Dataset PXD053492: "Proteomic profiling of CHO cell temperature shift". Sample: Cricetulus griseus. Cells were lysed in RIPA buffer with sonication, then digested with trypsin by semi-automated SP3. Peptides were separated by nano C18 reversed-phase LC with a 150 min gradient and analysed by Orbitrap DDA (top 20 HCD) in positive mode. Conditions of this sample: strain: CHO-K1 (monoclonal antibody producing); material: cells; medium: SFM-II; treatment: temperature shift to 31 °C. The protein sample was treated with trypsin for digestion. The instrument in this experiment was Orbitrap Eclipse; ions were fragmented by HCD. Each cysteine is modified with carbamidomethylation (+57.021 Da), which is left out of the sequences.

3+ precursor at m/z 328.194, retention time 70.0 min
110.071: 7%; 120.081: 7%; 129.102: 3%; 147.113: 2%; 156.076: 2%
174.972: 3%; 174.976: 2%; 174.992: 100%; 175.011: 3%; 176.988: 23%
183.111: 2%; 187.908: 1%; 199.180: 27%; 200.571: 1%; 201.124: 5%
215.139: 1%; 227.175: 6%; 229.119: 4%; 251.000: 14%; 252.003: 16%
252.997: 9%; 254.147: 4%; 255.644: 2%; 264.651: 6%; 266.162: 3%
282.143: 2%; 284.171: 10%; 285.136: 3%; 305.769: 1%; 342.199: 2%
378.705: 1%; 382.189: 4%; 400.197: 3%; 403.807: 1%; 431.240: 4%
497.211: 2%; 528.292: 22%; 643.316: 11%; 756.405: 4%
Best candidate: ILIDPFHK
Assignment confidence: confident
Modifications: none; Chemical formula: C48H75N11O11; Calculated monoisotopic mass: 981.5648 Da; Bond coverage: 6 of 7; Measured neutral mass: 981.560 Da; Order not shown by the fragments: none
Labelled peaks:
Imm-H 110.071
Imm-F 120.081
y1-H2O 129.102
y1 147.113
a2 199.180
b2 227.175
y4++ 264.651
y2-H2O 266.162
y2 284.171
int LID 342.199
y6++ 378.705
int PFH 382.189
y3 431.240
int DPFH 497.211
y4 528.292
y5 643.316
y6 756.405